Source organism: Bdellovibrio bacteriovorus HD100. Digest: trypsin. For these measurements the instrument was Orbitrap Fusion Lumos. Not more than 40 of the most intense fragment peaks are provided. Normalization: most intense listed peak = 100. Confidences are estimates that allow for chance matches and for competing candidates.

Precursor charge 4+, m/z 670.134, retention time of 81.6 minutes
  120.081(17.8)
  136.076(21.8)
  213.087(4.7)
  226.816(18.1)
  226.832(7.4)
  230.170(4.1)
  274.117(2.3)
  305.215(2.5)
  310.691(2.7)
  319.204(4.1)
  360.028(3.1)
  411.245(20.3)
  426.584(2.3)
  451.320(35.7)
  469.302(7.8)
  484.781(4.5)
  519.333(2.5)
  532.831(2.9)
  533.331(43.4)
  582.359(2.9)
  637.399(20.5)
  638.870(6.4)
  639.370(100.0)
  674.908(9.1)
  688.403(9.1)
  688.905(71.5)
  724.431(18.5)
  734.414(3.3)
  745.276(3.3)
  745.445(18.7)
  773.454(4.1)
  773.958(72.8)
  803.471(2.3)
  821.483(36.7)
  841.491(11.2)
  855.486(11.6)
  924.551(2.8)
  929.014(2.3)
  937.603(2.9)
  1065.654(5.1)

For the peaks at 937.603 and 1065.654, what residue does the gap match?
Difference 128.051, in line with glutamine (Q) (residue mass 128.059).

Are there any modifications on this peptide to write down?
Yes. Reportable: a TMTpro tag on the N-terminus, a TMTpro tag on K1 and a TMTpro tag on K15.

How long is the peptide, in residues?
Residues: 15.

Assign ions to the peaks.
{"immonium F": 120.081, "immonium Y": 136.076, "internal-PD": 213.087, "internal-SW": 274.117, "whole tag": 305.215, "y2-NH3++": 310.691, "y2++": 319.204, "y4++": 411.245, "y1": 451.320, "b3++": 469.302, "y5++": 484.781, "b4++": 533.331, "y2": 637.399, "b6++": 639.370, "b7++": 688.905, "y3": 724.431, "b8++": 745.445, "b9++": 773.958, "y4-H2O": 803.471, "y4": 821.483, "b10++": 855.486, "b3": 937.603, "b4": 1065.654}

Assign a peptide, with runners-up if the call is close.
(+304.21)-K(+304.21)AEQPDVIGYFPSWK(+304.21)
Confidence: 99%

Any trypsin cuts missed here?
The missed-cleavage count is 1, with no cut after K1.

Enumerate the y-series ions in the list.
y1, y2, y3, y4 and y5.

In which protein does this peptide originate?
ABC-type transporter, periplasmic component (Bd0597, Q6MQ83), residues 74 to 88.

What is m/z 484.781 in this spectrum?
m/z 484.781: y5++, the last 5 residues (FPSWK), charge 2+.